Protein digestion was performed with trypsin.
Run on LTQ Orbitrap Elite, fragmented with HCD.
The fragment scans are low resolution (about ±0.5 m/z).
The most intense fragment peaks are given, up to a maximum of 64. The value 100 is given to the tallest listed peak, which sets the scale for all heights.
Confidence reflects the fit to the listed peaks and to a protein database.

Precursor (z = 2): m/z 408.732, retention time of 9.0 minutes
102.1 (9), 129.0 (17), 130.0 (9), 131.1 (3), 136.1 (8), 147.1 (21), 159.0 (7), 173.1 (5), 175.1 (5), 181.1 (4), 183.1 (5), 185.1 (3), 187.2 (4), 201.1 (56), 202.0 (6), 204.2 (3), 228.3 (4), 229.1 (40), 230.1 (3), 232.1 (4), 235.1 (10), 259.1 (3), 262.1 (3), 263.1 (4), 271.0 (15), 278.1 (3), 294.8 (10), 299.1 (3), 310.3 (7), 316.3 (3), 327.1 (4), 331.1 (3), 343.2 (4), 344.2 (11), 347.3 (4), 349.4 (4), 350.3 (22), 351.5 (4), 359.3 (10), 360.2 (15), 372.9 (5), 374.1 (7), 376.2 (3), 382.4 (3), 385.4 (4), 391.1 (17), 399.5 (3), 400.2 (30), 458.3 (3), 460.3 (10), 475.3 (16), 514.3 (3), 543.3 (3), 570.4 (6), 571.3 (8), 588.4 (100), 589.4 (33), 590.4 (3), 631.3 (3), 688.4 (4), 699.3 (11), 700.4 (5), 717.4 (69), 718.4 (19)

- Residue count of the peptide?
  Peptide length = 7 residues.

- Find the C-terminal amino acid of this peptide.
  Lysine (K).

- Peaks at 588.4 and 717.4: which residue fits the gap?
  Taking the difference yields 129.0, in agreement with glutamate (E), residue mass 129.0.

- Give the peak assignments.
  129.0 y1-H2O; 147.1 y1; 187.2 y2-NH3; 201.1 a2; 204.2 y2; 229.1 b2; 294.8 y5++; 343.2 y3-NH3; 350.3 y6-H2O++; 359.3 y6++; 360.2 y3; 458.3 y4-NH3; 475.3 y4; 570.4 y5-H2O; 571.3 y5-NH3; 588.4 y5; 589.4 y5 13C; 699.3 y6-H2O; 717.4 y6; 718.4 y6 13C

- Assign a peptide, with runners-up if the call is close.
  VELDRGK - firm, 99%

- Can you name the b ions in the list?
  b2.

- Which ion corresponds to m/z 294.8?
  The identity of the m/z 294.8 peak is y5++: the last 5 residues (LDRGK), charge 2+.